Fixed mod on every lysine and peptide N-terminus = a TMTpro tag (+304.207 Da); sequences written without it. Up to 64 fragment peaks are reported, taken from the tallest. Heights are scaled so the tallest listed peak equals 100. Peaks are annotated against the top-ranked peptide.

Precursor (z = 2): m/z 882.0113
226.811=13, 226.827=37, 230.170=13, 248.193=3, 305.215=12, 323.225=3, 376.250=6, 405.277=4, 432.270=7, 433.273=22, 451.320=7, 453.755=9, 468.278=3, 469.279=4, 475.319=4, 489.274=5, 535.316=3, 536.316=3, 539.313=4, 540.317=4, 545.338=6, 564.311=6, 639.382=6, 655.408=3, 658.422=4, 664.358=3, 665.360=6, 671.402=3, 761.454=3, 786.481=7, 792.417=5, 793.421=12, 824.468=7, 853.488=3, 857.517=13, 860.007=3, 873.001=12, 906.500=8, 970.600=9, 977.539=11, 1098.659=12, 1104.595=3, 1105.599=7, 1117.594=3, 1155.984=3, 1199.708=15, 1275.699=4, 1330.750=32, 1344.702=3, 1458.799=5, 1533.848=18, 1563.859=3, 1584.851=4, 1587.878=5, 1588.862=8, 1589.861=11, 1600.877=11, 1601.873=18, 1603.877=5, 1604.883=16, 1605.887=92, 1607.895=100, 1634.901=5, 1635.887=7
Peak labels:
ion	m/z
y5	545.338
y6 +L	658.422
y7 +Q	786.481
y8 +A	857.517
y9 +L	970.600
y10 +Q	1098.659
y11 +T	1199.708
y12 +M	1330.750
b1 +Q	433.273
b2 +M	564.311
b3 +T	665.360
b4 +Q	793.421
b5 +L	906.500
b6 +A	977.539
b7 +Q	1105.599
b9 +LG	1275.699
a1	405.277
a2	536.316
precursor-18^2	873.001
intact tag	305.215
Hits:
1) QMTQLAQLGLLSR (confidence 0.99)
Modified residues: only the fixed ones
Theoretical neutral mass: 1762.0096 Da
Mass error: -0.9 ppm
Explained intensity: 30%
Bonds covered: 9 of 12
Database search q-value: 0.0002
Precursor neutral mass: 1762.008 Da
Residues whose order the peaks leave open: L10-R13

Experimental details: The proteins had been digested by trypsin. Note that the instrument was Orbitrap Fusion Lumos.